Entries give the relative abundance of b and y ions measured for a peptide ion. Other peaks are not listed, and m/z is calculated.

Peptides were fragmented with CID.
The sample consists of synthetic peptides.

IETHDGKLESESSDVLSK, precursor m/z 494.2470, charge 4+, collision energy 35
147.113 3 y1
234.145 17 y2
243.134 13 b2
281.166 3 y5++
324.682 10 y6++
347.229 47 y3
368.198 20 y7++
370.852 10 b10+++
413.867 77 b11+++
441.233 10 y12+++
442.877 70 b12+++
446.297 43 y4
447.738 10 b8++
460.240 23 y13+++
471.888 27 b13+++
476.235 50 y9++
481.241 43 b4
498.582 7 y14+++
510.230 20 b14+++
512.259 13 b9++
543.253 17 b15+++
544.269 13 y15+++
555.775 17 b10++
561.324 53 y5
577.951 73 y16+++
580.948 13 b16+++
596.267 10 b5
597.298 10 y11++
609.958 23 b17+++
620.296 43 b11++
620.966 100 y17+++
648.356 50 y6
653.289 10 b6
661.346 3 y12++
663.812 33 b12++
689.857 13 y13++
707.328 13 b13++
735.388 40 y7
747.370 10 y14++
764.842 63 b14++
814.376 27 b15++
815.900 7 y15++

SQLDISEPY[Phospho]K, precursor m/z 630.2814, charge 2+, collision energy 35
216.098 29 b2
329.182 21 b3
390.142 3 y2
444.209 23 b4
466.194 2 y7++
487.195 99 y3
522.736 5 y8++
557.293 41 b5
586.765 5 y9++
616.238 17 y4
644.325 8 b6
703.270 100 y5
773.368 36 b7
816.354 35 y6
870.420 7 b8
931.381 75 y7
1044.465 98 y8
1113.450 4 b9

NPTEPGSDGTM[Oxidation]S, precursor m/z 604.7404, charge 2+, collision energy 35
253.085 4 y2
411.154 3 y4
442.193 65 b4
526.181 6 y5
596.267 54 b6
683.299 6 b7
767.288 100 y8
798.326 4 b8
855.348 1 b9
896.330 4 y9
956.396 10 b10

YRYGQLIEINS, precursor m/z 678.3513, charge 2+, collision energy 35
220.093 17 y2
320.172 8 b2
333.177 11 y3
447.745 2 b7++
462.219 22 y4
483.235 2 b3
512.267 26 b8++
540.257 3 b4
568.809 16 b9++
575.304 12 y5
625.830 56 b10++
668.315 11 b5
688.388 1 y6
781.399 25 b6
816.446 2 y7
894.483 100 b7
1023.526 49 b8
1036.531 11 y9
1136.610 58 b9

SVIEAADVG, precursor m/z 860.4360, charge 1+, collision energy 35
500.271 3 b5
561.251 1 y6
571.309 4 b6
686.336 18 b7
785.404 100 b8

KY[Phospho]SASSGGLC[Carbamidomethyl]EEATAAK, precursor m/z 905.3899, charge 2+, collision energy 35
289.187 9 y3
372.132 42 b2
390.235 15 y4
409.658 2 b8++
459.164 11 b3
461.272 20 y5
466.200 1 b9++
496.740 4 y9++
525.250 4 y10++
530.201 15 b4
546.215 2 b10++
553.761 5 y11++
590.314 17 y6
597.277 1 y12++
617.233 15 b5
640.793 2 y13++
675.258 23 b12++
676.312 21 y14++
704.265 18 b6
710.776 15 b13++
719.357 17 y7
761.287 16 b7
796.819 7 b15++
818.308 28 b8
832.337 20 b16++
841.342 45 y16++
879.388 100 y8
931.392 43 b9
992.472 46 y9
1049.493 30 y10
1091.423 15 b10
1106.515 59 y11
1193.547 67 y12
1220.465 20 b11
1280.579 57 y13
1349.508 25 b12
1351.616 17 y14
1420.545 43 b13
1438.648 36 y15
1521.593 12 b14
1592.630 19 b15
1663.667 20 b16
1681.677 10 y16

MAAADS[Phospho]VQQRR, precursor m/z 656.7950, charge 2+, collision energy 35
274.122 12 b3
331.220 10 y2
343.706 10 y5++
345.159 2 b4
459.279 7 y3
460.186 14 b5
484.719 9 y7++
520.238 31 y8++
555.756 100 y9++
569.739 12 b10++
587.337 20 y4
591.275 15 y10++
627.184 13 b6
686.406 20 y5
853.404 31 y6
854.311 11 b8
968.431 3 y7
982.370 2 b9
1039.468 2 y8
1110.505 2 y9
1138.471 8 b10

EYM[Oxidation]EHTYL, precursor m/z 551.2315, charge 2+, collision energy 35
293.113 3 b2
295.165 12 y2
396.213 8 y3
405.179 12 y6++
440.149 11 b3
485.684 30 b7++
486.710 14 y7++
533.272 100 y4
662.314 20 y5
706.250 3 b5
807.298 6 b6
809.350 14 y6
970.361 16 b7

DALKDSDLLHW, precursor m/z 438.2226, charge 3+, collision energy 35
187.071 15 b2
205.097 3 y1
284.666 7 y4++
300.155 2 b3
342.156 8 y2
373.172 7 b7++
429.714 9 b8++
455.240 23 y3
507.256 16 y8++
554.785 21 b10++
563.798 100 y9++
568.324 10 y4
599.317 2 y10++
630.309 1 b6
745.336 13 b7

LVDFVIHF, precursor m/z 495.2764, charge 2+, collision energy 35
166.086 7 y1
213.160 28 b2
303.145 6 y2
328.187 10 b3
412.737 21 b7++
416.229 22 y3
438.734 4 y7++
475.255 4 b4
515.298 8 y4
574.324 6 b5
662.366 9 y5
687.408 1 b6
777.393 100 y6
824.466 10 b7
876.461 4 y7

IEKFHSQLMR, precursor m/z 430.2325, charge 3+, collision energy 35
175.119 3 y1
243.134 19 b2
259.652 1 b4++
306.159 5 y2
317.671 5 y5++
328.182 10 b5++
371.229 4 b3
386.200 20 y6++
419.243 16 y3
459.734 17 y7++
518.297 2 b4
523.782 100 y8++
547.302 9 y4
557.789 2 b9++
588.303 74 y9++
634.334 13 y5
655.356 6 b5
771.393 5 y6
918.461 4 y7

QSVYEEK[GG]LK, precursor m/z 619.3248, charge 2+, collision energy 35
216.098 10 b2
260.197 18 y2
315.166 22 b3
316.192 2 y4++
462.245 88 y6++
478.230 6 b4
489.730 2 b7++
502.335 47 y3
511.779 24 y7++
546.272 10 b8++
555.295 13 y8++
607.272 5 b5
631.377 93 y4
736.315 4 b6
760.420 100 y5
923.483 99 y6
978.453 4 b7
1022.552 32 y7
1091.537 13 b8
1109.584 5 y8

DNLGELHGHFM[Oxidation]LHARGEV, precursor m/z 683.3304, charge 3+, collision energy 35
230.077 10 b2
230.629 1 y4++
334.677 2 y6++
343.161 3 b3
400.183 2 b4
460.251 2 y4
464.737 2 y8++
487.228 2 b9++
529.225 4 b5
531.289 8 y5
538.271 11 y9++
560.762 2 b10++
606.801 43 y10++
634.280 13 b11++
635.311 29 y11++
642.309 5 b6
668.347 10 y6
703.841 29 y12++
759.351 3 b13++
760.383 32 y13++
779.368 7 b7
781.432 6 y7
794.870 3 b14++
824.904 12 y14++
836.390 2 b8
853.415 100 y15++
901.431 2 b16++
909.957 21 y16++
928.467 3 y8
966.979 3 y17++
973.449 7 b9
1075.535 3 y9
1212.594 1 y10
1269.616 1 y11

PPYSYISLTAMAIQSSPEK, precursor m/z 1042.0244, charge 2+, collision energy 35
358.176 9 b3
373.208 23 y3
445.208 11 b4
460.240 11 y4
495.750 6 y9++
547.272 20 y5
581.792 6 y11++
608.271 23 b5
675.331 23 y6
721.356 46 b6
738.392 9 y14++
788.415 31 y7
808.388 11 b7
819.924 11 y15++
859.452 37 y8
863.440 34 y16++
921.472 17 b8
990.492 49 y9
993.498 9 y18++
1022.519 20 b9
1061.530 40 y10
1093.556 20 b10
1162.577 71 y11
1224.597 11 b11
1275.661 31 y12
1295.634 34 b12
1362.693 100 y13
1408.718 17 b13
1475.777 40 y14
1536.777 14 b14
1623.809 6 b15
1638.841 11 y15
1710.841 6 b16
1725.873 17 y16
1888.936 6 y17
1936.936 11 b18
1985.989 3 y18